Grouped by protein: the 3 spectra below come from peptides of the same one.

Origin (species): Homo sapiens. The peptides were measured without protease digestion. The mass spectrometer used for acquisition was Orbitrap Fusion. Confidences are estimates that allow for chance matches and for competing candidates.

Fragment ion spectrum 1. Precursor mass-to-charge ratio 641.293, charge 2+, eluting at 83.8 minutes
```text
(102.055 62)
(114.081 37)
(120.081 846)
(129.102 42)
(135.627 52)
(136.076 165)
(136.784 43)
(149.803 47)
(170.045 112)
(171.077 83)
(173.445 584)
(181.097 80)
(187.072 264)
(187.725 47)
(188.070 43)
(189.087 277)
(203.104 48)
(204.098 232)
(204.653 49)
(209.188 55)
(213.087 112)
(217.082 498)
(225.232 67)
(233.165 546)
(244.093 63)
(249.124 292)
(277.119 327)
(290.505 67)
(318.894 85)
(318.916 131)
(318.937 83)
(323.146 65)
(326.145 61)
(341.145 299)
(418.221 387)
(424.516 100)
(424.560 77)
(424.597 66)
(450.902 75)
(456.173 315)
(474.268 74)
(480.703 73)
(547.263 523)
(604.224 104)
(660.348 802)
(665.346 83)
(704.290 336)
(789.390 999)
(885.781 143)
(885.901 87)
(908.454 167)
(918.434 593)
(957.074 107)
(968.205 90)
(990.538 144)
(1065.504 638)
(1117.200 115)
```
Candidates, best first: {"SEFEEIEGRW": "99%"}
Fragment ions: 102.055 Imm-E, 120.081 Imm-F, 187.072 internal-EG, 189.087 a2+, 217.082 b2+, 249.124 internal-EF-CO, 277.119 internal-EF, 418.221 y3+, 547.263 y4+, 604.224 b5-H2O+, 660.348 y5+, 789.390 y6+, 918.434 y7+, 1065.504 y8+

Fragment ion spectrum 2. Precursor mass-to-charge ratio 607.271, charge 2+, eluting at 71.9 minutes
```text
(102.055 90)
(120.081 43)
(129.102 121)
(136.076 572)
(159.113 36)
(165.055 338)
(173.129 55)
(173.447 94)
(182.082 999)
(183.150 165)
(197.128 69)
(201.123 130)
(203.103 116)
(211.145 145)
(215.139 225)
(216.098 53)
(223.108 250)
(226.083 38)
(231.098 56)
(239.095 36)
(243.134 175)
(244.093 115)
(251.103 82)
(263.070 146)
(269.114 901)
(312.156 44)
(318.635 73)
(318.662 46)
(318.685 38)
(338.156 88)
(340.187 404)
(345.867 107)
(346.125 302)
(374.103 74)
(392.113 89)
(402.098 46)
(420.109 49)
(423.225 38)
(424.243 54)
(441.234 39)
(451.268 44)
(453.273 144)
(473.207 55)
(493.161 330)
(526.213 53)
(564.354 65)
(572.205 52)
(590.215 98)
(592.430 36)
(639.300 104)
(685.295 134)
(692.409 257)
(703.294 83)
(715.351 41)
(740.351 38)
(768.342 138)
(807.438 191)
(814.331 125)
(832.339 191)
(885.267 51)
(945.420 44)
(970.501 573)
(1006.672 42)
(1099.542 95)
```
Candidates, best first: {"TEDM(ox)PLEISY": "99%"}
Fragment ions: 102.055 Imm-E, 136.076 Imm-Y, 173.129 internal-IS-CO, 182.082 y1+, 183.150 internal-PL-CO, 201.123 internal-IS, 203.103 a2+, 211.145 internal-PL, 231.098 b2+, 251.103 y2-H2O+, 263.070 internal-DM(ox), 269.114 y2+, 340.187 internal-PLE, 346.125 b3+, 374.103 internal-EDM(ox)-H2O, 392.113 internal-EDM(ox), 453.273 internal-PLEI, 473.207 internal-DM(ox)PL, 493.161 b4+, 526.213 b5-CH4SO+, 572.205 b5-H2O+, 590.215 b5+, 639.300 b6-CH4SO+, 703.294 b6+, 768.342 b7-CH4SO+, 814.331 b7-H2O+, 832.339 b7+, 945.420 b8+
Likely co-fragmented peptide: LEYDQIRYI [z=2] - 243.134 b2+, 451.268 y3+, 564.354 y4+, 692.409 y5+, 807.438 y6+, 970.501 y7+, 1099.542 y8+

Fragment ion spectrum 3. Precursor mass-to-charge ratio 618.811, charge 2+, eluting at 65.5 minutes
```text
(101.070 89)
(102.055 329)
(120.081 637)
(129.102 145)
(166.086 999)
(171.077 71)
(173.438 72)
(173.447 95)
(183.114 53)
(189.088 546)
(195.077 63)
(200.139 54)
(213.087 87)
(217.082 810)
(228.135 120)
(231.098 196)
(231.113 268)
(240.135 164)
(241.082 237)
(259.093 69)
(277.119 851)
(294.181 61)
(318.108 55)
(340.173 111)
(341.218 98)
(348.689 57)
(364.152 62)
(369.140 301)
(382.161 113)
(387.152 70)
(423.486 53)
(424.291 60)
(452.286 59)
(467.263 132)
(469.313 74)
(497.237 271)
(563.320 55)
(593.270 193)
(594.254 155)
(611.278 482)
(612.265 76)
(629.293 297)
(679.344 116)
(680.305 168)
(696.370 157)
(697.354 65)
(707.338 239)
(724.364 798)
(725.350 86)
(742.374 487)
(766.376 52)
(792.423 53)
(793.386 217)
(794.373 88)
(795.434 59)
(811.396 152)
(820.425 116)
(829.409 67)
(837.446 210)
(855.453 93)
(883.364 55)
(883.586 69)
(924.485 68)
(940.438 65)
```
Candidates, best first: {"EEQKNILSEF": "99%"}
Fragment ions: 101.070 Imm-Q, 102.055 a1+, 120.081 Imm-F, 166.086 y1+, 189.088 internal-SE-CO, 200.139 internal-NI-CO, 217.082 internal-SE, 228.135 internal-NI, 231.098 a2+, 241.082 b2-H2O+, 259.093 b2+, 277.119 y2-H2O+, 341.218 internal-NIL, 364.152 y3-H2O+, 369.140 b3-H2O+, 382.161 y3+, 387.152 b3+, 469.313 internal-KNIL, 497.237 b4-H2O+, 611.278 b5-H2O+, 612.265 b5-NH3+, 629.293 b5+, 724.364 b6-H2O+, 725.350 b6-NH3+, 742.374 b6+, 837.446 b7-H2O+, 855.453 b7+, 924.485 b8-H2O+

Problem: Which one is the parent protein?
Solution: Dystrophin (DMD, P11532).